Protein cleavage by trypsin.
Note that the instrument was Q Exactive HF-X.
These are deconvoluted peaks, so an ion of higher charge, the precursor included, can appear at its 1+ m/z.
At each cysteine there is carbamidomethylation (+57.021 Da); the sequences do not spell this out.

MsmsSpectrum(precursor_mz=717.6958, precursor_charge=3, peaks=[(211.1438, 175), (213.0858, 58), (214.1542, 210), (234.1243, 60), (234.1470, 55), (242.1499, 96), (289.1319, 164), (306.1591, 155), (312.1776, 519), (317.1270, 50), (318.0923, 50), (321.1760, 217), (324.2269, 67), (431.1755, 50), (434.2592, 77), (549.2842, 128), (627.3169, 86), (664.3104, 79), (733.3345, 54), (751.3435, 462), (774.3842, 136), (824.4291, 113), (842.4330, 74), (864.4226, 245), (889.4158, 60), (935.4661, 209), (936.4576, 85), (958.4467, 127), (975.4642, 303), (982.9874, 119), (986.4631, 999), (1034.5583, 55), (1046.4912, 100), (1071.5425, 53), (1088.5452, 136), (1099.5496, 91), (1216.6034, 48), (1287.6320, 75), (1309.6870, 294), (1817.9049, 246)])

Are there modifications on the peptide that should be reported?
Negative.

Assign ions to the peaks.
234.1470 (y2 +SK), 321.1760 (y3 +S), 434.2592 (y4 +I), 549.2842 (y5 +D), 664.3104 (y6 +D), 751.3435 (y7 +S), 864.4226 (y8 +I), 935.4661 (y9 +A), 1817.9049 (y16), 982.9874 (y17²⁺ +F), 733.3345 (b5), 975.4642 (b7 +LE), 1088.5452 (b8 +I), 1216.6034 (b9 +Q), 1287.6320 (b10 +A), 1046.4912 (y10-NH3), 431.1755 (b3-NH3), 958.4467 (b7-NH3), 306.1591 (a2), 214.1542 (internal-IQ-CO), 242.1499 (internal-IQ), 318.0923 (internal-SDD)

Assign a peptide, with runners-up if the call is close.
WFNERLEIQAISDDISSK
Conf.: confident, 99%

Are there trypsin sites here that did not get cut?
Cleavage was missed after R5, for a total of 1.

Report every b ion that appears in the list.
b5, b7, b8, b9 and b10.

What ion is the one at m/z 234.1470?
The peak at m/z 234.1470 comes from y2, that is, the last 2 residues (SK), charge 1+.